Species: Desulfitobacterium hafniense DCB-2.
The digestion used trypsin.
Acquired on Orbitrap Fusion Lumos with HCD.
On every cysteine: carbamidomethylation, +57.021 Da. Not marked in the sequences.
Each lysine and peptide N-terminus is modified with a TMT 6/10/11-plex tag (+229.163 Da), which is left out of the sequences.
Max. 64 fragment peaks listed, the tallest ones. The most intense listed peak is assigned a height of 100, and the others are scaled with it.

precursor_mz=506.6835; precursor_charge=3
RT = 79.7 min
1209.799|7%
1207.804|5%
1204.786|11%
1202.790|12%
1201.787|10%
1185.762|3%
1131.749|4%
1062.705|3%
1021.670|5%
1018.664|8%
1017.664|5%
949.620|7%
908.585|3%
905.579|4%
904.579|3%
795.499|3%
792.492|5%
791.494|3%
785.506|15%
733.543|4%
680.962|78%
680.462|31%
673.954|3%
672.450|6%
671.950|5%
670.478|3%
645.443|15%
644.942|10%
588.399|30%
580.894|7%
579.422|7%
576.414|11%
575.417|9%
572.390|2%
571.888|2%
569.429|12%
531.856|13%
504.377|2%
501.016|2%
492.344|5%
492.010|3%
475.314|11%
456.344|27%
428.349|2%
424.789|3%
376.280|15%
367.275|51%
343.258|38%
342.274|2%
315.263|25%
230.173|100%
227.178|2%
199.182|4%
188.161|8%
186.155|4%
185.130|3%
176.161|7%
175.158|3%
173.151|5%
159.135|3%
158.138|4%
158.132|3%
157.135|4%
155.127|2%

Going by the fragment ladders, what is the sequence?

A neutral mass of 1517.029 Da follows from the precursor at m/z 506.6835 with charge 3+.

Start at 19.018 (water plus a proton) and follow the y series from the C-terminus:
y1 376.280: +357.262 = K(+229.16)
y2 733.543: +357.263 = K(+229.16)
y4 949.620: +216.077 = tentatively D + T, or E + S, order unknown
y5 1062.705: +113.085 = L/I
Taking the last y ion from MH+ leaves 455.33 = a gap consistent with L/I + L/I, after taking off the terminal +229.16

b ladder, starting at 1.007 for a proton, read from the N-terminus:
b1 343.258: +342.251 = L/I with the terminal +229.16
b2 456.344: +113.086 = L/I
b3 569.429: +113.085 = L/I
b4 670.478: +101.049 = T
b5 785.506: +115.028 = D
Whole peptide (MH+, less water) minus the last b ion: 714.52 = a gap consistent with K(+229.16) + K(+229.16)

Assigned peptide ILITDKK, theoretical mass 1517.016 Da. Caveat: nothing in these steps tells L from I.

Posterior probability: 99%
Annotated peaks:
| m/z | ion |
|---|---|
| 230.17 | cleaved tag |
| 315.26 | a1 |
| 343.26 | b1 |
| 367.28 | y2^2 |
| 376.28 | y1 |
| 424.79 | y3^2 |
| 428.35 | a2 |
| 456.34 | b2 |
| 475.31 | y4^2 |
| 531.86 | y5^2 |
| 569.43 | b3 |
| 571.89 | b6^2 |
| 572.39 | b6^2 13C |
| 588.40 | y6^2 |
| 670.48 | b4 |
| 733.54 | y2 |
| 785.51 | b5 |
| 949.62 | y4 |
| 1062.71 | y5 |